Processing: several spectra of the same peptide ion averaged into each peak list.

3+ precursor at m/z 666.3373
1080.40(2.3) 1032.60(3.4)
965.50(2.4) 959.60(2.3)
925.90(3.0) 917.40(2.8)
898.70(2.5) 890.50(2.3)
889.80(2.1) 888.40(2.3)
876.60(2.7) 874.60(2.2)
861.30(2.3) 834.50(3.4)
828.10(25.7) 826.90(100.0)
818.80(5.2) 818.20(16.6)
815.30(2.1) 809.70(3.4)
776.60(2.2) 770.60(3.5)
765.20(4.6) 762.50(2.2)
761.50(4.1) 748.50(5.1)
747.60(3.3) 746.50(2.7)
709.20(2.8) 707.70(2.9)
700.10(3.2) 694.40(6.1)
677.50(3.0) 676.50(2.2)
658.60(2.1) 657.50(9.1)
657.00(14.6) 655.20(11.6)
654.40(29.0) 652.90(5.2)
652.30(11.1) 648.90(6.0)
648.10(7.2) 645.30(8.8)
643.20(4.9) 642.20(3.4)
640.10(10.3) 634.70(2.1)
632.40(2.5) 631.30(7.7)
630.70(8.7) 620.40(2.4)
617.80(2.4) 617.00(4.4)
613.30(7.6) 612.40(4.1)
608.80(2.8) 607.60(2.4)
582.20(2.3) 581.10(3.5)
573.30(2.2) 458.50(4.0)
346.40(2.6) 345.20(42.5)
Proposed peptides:
1. FANTFIASIDGNSSNIPTK - very high, 99%
Elemental formula: C88H137N23O30; Explained intensity: 41%; From protein: Dynamin-related protein dnm1 (dnm1, Q09748); Position in protein: 370-388
What each peak is:
345.20,y3
573.30,y11++
652.30,y13++
694.40,b6
746.50,y7
818.20,b16-H2O++
826.90,b16++
965.50,b9
1032.60,y10
1080.40,b10

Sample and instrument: The sample comes from Schizosaccharomyces pombe. Fragmentation type: CID. MS2 resolution: low (0.5 m/z tolerance).